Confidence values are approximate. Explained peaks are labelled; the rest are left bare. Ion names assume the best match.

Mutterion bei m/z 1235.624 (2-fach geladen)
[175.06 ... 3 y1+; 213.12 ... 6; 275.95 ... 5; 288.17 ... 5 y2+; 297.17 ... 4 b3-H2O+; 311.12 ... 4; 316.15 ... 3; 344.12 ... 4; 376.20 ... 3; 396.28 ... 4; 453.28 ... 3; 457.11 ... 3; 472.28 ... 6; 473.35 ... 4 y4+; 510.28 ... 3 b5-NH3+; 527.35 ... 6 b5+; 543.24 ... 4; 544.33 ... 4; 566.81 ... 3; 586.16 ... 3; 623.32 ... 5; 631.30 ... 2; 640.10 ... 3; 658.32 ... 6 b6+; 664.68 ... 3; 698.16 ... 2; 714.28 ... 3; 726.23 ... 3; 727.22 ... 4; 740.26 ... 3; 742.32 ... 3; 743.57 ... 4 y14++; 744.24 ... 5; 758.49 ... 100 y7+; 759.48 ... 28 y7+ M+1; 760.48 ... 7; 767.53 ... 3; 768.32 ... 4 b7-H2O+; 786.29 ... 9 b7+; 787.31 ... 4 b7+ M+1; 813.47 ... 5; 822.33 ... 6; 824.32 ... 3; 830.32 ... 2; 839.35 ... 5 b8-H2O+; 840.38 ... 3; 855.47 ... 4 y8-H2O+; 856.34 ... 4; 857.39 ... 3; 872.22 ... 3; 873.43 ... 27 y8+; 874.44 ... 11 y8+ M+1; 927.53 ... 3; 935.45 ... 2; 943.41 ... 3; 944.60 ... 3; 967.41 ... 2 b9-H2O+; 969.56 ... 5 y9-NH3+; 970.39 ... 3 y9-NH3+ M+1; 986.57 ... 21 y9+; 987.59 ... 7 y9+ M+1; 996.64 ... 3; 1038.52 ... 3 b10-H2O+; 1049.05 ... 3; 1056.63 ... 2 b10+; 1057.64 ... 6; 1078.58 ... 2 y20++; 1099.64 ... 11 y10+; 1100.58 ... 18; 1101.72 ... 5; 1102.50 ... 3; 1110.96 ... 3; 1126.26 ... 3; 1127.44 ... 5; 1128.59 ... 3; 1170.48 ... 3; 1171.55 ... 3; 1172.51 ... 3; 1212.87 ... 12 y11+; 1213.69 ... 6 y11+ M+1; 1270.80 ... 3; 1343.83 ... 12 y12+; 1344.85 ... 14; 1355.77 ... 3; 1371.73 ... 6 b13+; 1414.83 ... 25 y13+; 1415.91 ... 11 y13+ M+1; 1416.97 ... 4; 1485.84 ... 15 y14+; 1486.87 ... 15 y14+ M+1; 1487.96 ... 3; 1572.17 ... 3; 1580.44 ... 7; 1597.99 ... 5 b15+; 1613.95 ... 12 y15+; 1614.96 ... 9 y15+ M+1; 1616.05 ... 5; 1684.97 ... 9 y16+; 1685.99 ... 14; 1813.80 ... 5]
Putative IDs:
* ISNPDMQAQAAMLIIDPSTGQIR [0.99]
Chemical formula: C104H176N30O35S2
Matched intensity: 62%
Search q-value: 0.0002
Species: Ruminiclostridium cellulolyticum
Residues whose order the peaks leave open: I1-N3, P4-D5, P17-T19, G20-Q21

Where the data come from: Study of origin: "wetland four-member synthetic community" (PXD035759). A four-species synthetic wetland community (cellulolytic fermenter, sulfate reducer, hydrogenotrophic and acetoclastic methanogens) was grown on cellulose for 7 days, with or without daily sulfate addition, to study cross-feeding and the response to sulfate intrusion. Experimental condition: organism: Ruminiclostridium cellulolyticum + Desulfovibrio vulgaris + Methanospirillum hungatei + Methanosaeta concilii; strain: H10 + Hildenborough + JF-1 + GP6; material: cells (quad-culture cell pellet); medium: modified VM medium with 10 g/L cellulose. Proteolysis was carried out with trypsin. Spectra from LTQ Orbitrap Elite, fragmentation method HCD. Fragments were measured at unit resolution, so match them within 0.5 m/z.